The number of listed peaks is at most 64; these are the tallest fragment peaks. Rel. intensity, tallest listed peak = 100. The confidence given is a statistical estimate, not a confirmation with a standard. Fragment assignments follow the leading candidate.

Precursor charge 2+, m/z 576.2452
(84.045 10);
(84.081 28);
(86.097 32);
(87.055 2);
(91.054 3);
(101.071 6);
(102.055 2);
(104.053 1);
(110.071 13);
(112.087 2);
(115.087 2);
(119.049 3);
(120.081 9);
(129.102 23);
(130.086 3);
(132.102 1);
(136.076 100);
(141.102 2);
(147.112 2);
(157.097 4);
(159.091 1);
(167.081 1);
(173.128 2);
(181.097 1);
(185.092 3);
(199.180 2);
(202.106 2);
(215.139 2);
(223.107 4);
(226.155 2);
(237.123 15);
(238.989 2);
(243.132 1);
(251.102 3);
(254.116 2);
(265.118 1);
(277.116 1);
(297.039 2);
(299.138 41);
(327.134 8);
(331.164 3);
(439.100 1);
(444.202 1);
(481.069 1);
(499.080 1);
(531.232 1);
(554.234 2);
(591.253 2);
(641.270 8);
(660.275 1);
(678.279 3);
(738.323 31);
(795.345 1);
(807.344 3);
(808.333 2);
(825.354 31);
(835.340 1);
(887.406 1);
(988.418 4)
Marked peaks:
| m/z | ion |
|---|---|
| 554.234 | y4 |
| 641.270 | y5 |
| 738.323 | y6 |
| 825.354 | y7 |
| 988.418 | y8 |
| 327.134 | b2 |
| 277.116 | y2-H2O |
| 807.344 | y7-H2O |
| 808.333 | y7-NH3 |
| 299.138 | a2 |
| 157.097 | internal SP-CO |
| 167.081 | internal SP-H2O |
| 185.092 | internal SP |
| 223.107 | internal YS-CO |
| 251.102 | internal YS |
| 444.202 | internal PSCR |
| 84.045 | immonium E-H2O |
| 102.055 | immonium E |
| 112.087 | immonium R-NH3 |
| 120.081 | immonium F |
| 136.076 | immonium Y |
Candidate: YYSPSCREF (0.99)
Mass error: +0.4 ppm
Cleavages seen: 5 of 8
Protein: Phosphatidylinositol N-acetylglucosaminyltransferase subunit H (PIGH, Q14442)
Residues: 21-29
Organism: Homo sapiens
Neutral mass: 1150.476 Da

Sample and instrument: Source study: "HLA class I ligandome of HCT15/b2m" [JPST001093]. The sample was obtained from Homo sapiens. Immunopeptidomics study profiling the HLA class I ligandome (peptides presented by HLA class I) of the colorectal cancer cell line HCT15 carrying beta-2-microglobulin (HCT15/b2m). HLA class I complexes were immunoprecipitated with the W6/32 antibody and the eluted peptides analysed by LC-MS/MS; a single run is deposited. Digestion protocol: none (no protease). Note that the instrument was Q Exactive.